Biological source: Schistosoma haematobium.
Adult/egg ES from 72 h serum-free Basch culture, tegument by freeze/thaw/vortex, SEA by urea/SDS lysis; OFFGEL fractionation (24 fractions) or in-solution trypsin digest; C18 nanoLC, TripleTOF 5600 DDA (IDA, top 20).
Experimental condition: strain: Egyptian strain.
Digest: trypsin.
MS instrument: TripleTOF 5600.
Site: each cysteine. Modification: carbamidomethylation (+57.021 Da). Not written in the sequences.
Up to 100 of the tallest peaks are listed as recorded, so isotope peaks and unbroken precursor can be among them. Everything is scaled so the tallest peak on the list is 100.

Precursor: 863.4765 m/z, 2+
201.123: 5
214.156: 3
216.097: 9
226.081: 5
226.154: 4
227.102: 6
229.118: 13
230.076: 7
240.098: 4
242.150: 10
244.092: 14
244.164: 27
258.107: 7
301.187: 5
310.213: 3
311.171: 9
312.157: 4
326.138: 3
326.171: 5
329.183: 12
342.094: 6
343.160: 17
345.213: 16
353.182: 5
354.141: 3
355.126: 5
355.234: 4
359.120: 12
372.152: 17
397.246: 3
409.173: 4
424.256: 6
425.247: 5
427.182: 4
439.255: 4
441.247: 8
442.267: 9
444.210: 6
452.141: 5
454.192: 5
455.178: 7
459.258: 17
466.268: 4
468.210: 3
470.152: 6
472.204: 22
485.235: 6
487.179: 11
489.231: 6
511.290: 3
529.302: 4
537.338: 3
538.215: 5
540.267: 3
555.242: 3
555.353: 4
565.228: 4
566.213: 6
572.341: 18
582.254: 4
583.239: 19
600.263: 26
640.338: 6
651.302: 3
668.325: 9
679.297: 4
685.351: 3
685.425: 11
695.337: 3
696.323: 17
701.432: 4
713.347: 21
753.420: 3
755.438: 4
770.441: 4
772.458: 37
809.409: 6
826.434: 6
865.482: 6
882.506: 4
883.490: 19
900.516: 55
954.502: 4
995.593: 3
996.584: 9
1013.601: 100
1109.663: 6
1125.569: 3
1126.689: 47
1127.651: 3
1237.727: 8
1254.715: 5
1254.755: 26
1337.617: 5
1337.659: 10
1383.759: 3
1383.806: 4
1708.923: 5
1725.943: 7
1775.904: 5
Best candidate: LDNEQIIQSLLNTPK
Est. probability: 0.99
Elemental formula: C75H128N20O26 | Monoisotopic mass: 1724.9309 Da | Precursor mass error: +4.4 ppm | Bond coverage: 12 of 14 | Observed mass: 1724.938 Da
Identified fragments: y9 = 1013.601; y8 = 900.516; y10 = 1126.689; y7 = 772.458; y2 = 244.164; b5 = 600.263; y11 = 1254.755; b4 = 472.204; b6 = 713.347; y8-NH3 = 883.490; b5-NH3 = 583.239; y5 = 572.341; y4 = 459.258; b6-NH3 = 696.323; internal NEQ = 372.152; b3 = 343.160; y3 = 345.213; internal NE = 244.092; b2 = 229.118; internal IQS = 329.183; internal DNE = 359.120; y6 = 685.425; internal DNEQ = 487.179; internal QI = 242.150; y9-NH3 = 996.584; internal QS = 216.097; internal IIQS = 442.267; internal IQS-H2O = 311.171; y11-NH3 = 1237.727; y4-H2O = 441.247; internal EQ = 258.107; b4-NH3 = 455.178; precursor = 1725.943; internal DN = 230.076; a4 = 444.210; b7-NH3 = 809.409; internal NEQI = 485.235; y10-NH3 = 1109.663; b7 = 826.434; b4-H2O = 454.192; internal NE-H2O = 226.081; a2 = 201.123; b8 = 954.502; y8-H2O = 882.506; internal EQ-H2O = 240.098; internal QII = 355.234; y7-NH3 = 755.438; y2-H2O = 226.154; b5-H2O = 582.254; a6 = 685.351; internal QI-CO = 214.156; y9-H2O = 995.593; b3-NH3 = 326.138; internal NEQ-H2O = 354.141; b6-H2O = 695.337